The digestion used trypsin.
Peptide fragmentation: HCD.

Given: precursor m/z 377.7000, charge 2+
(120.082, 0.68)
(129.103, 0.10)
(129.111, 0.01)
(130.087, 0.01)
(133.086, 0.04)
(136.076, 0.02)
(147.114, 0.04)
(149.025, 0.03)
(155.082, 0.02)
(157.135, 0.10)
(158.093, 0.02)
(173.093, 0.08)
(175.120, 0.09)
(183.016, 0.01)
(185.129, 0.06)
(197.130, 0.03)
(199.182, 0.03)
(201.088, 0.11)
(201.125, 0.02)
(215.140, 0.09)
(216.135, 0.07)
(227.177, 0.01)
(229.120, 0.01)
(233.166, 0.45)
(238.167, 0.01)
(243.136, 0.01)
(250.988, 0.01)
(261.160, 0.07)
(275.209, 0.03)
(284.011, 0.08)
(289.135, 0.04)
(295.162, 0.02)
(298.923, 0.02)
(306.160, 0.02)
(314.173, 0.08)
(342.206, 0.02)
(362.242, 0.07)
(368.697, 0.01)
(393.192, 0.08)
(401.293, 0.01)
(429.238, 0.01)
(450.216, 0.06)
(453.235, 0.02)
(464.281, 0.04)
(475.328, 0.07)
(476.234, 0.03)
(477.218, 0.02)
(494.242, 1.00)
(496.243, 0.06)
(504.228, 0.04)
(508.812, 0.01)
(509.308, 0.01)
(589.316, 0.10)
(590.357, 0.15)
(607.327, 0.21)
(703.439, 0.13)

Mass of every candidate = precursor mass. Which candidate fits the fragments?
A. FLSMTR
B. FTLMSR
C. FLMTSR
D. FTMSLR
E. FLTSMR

E, FLTSMR.

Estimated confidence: confident, 99%
Peak assignments:
ion	m/z
y(4)	494.242
imm(F)	120.082
a(2)	233.166
y(5)	607.327
y(5)-H2O	589.316
y(1)	175.120
LT internal	215.140
y(3)	393.192
b(2)	261.160
y(2)-NH3	289.135
LT-H2O internal	197.130
y(4)-H2O	476.234
y(2)	306.160
y(4)-NH3	477.218
y(5)-H2O(2+)	295.162
y(1)-NH3	158.093
precursor-H2O(2+)	368.697